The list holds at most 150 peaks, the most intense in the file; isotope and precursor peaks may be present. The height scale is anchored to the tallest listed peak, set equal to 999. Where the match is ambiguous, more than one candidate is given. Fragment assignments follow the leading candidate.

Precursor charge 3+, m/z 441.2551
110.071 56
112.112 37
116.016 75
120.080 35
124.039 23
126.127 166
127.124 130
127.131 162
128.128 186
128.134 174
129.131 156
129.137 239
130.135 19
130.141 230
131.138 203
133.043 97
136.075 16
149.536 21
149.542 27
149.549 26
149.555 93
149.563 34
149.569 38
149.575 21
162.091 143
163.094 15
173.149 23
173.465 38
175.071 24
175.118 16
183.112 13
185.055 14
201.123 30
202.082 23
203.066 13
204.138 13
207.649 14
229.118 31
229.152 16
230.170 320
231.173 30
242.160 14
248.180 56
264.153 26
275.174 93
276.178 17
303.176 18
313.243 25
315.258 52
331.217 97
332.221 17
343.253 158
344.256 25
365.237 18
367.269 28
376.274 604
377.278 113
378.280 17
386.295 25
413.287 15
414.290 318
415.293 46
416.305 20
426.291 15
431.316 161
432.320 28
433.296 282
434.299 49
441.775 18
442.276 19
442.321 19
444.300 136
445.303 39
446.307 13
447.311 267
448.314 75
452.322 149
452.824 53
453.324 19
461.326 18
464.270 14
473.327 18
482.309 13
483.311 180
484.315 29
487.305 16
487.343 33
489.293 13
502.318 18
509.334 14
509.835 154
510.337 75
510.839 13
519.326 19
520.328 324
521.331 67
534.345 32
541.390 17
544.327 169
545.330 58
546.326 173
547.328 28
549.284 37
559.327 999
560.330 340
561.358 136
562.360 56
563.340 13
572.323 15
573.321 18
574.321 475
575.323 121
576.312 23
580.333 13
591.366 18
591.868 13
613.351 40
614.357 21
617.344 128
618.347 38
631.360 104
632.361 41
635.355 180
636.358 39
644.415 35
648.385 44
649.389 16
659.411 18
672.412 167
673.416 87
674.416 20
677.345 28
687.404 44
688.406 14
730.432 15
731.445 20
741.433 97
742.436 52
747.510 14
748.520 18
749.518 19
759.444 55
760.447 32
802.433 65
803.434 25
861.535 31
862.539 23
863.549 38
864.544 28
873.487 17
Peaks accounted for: reporter ion 126.13, reporter ion 127.12, reporter ion 127.13, reporter ion 128.13, reporter ion 128.13, reporter ion 129.13, reporter ion 129.14, reporter ion 130.14, reporter ion 130.14, reporter ion 131.14, imm C(cam) 133.04, intact tag 230.17, intact tag isotope 231.17, a1+ 315.26, b1+ 343.25, b1+ isotope 344.26, y1+ 376.27, y1+ isotope 377.28, y1+ 2nd isotope 378.28, a2+ 386.30, b2+ 414.29, b2+ isotope 415.29, y2+ 433.30, y2+ isotope 434.30, y3-H2O+ 502.32, y3+ 520.33, y3+ isotope 521.33, a3+ 546.33, a3+ isotope 547.33, b3+ 574.32, b3+ isotope 575.32, y4-H2O+ 617.34, y4-H2O+ isotope 618.35, y4+ 635.36, y4+ isotope 636.36, a4+ 659.41, b4+ 687.40, b4+ isotope 688.41, y5-H2O+ 730.43, b5+ 802.43, b5+ isotope 803.43
Potential peptides:
  [TMT6plex]-IAC[Carbamidomethyl]LDSGK[TMT6plex] (prob. 99%)
PTMs: a TMT 6/10/11-plex tag on the N-terminus, carbamidomethylation on C3 and a TMT 6/10/11-plex tag on K8
Calculated monoisotopic mass: 1320.7477 Da
Precursor mass error: -3.2 ppm
Explained intensity: 48%
Backbone bonds with an ion: 7 of 7
Residues the ladder does not order: none

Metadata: The analysed material came from Thermochaetoides thermophila. Proteins were cut into peptides with trypsin. Recorded with HCD fragmentation (instrument: Q Exactive Plus).